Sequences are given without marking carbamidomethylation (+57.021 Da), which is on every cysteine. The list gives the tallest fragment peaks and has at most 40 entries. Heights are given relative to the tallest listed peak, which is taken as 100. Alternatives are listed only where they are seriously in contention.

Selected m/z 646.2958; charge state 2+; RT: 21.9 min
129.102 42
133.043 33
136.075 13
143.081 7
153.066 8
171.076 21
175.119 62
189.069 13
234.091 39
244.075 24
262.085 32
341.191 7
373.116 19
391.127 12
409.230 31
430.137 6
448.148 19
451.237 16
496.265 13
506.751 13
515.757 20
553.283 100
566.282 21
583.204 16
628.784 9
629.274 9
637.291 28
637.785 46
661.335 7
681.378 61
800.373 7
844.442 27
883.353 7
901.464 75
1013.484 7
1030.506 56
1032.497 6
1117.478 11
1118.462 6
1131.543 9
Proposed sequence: CTEGYKGSPHR
Posterior probability: 99%
Alternative assignments: none found
Elemental formula: C53H82N18O18S | Error: -0.4 ppm | Explained intensity: 84% | Bond coverage: 9 of 10 | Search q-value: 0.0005 | Protein: Sushi domain-containing protein (A0A8C4NNZ1) | Location: 529-539 | Species: Dicentrarchus labrax | Measured neutral mass: 1290.577 Da
Labelled peaks:
mz,ion
175.119,y(1) +R
409.230,y(3) +PH
496.265,y(4) +S
553.283,y(5) +G
681.378,y(6) +K
341.191,y(6)++
844.442,y(7) +Y
901.464,y(8) +G
451.237,y(8)++
1030.506,y(9) +E
515.757,y(9)++
1131.543,y(10) +T
566.282,y(10)++
262.085,b(2) +CT
391.127,b(3) +E
448.148,b(4) +G
883.353,b(8)
1117.478,b(10) +PH
1013.484,y(9)-NH3
506.751,y(9)-H2O++
244.075,b(2)-H2O
373.116,b(3)-H2O
430.137,b(4)-H2O
133.043,a(1)
234.091,a(2)
637.291,p-H2O++
637.785,p-NH3++
136.075,immonium Y

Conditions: Material from Dicentrarchus labrax was analysed. The sample: material: blood serum. Digestion was done with trypsin. Source instrument: Orbitrap Exploris 480.